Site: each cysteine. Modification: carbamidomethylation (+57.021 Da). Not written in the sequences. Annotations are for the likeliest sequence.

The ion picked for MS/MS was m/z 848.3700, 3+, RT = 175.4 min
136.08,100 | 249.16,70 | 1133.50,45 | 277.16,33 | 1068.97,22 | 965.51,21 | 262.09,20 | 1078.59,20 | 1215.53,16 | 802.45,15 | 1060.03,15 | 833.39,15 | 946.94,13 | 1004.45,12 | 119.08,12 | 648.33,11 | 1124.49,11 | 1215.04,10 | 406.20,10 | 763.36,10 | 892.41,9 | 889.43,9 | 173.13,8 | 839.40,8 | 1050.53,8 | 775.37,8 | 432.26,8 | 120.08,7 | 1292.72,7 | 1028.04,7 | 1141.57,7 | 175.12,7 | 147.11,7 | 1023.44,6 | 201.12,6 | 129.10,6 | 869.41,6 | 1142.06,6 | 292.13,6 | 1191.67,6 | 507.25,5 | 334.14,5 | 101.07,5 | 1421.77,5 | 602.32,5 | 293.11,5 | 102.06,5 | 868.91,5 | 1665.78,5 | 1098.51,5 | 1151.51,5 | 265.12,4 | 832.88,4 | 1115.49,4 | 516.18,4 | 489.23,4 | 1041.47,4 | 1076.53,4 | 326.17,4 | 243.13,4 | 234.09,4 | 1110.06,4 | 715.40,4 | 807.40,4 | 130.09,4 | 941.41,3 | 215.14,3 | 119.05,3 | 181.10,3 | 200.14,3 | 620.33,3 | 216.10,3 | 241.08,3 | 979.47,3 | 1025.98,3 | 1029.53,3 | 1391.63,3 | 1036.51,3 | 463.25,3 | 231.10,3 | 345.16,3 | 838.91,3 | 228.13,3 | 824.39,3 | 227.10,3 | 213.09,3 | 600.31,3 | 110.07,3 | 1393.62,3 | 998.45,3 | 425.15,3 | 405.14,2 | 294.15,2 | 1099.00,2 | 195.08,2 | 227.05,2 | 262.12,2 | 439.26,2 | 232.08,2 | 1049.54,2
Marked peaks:
101.07,imm. Q
102.06,imm. E
136.08,imm. Y
173.13,TV-CO internal
175.12,y1+
201.12,TV internal
215.14,LE-CO internal
243.13,LE internal
249.16,a2+
265.12,YE-CO internal
277.16,b2+
293.11,YE internal
406.20,b3+
432.26,y4+
648.33,y6+
763.36,y7+
775.37,y13++
832.88,y14++
889.43,y15++
892.41,y8+
946.94,y16++
1004.45,y17++
1023.44,y9+
1068.97,y18++
1124.49,y19-H2O++
1133.50,y19++
1151.51,y10+
1215.04,y20++
1391.63,b11+
1393.62,y12+
Plausible peptides:
1) LYEEDDLDRLEQMEDSEGTVR picked at isotope +1 [probable, 90%]
PTMs: none | Elemental formula: C104H164N28O44S | Species: Homo sapiens | Stretches of unproven order: L10-E11, S16-E17, G18-V20

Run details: The sample was obtained from Homo sapiens. Sample details: material: cells; extract: HLA class I bound peptides (immunoprecipitation); fraction: SCX fraction 2. Fragmentation technique: HCD.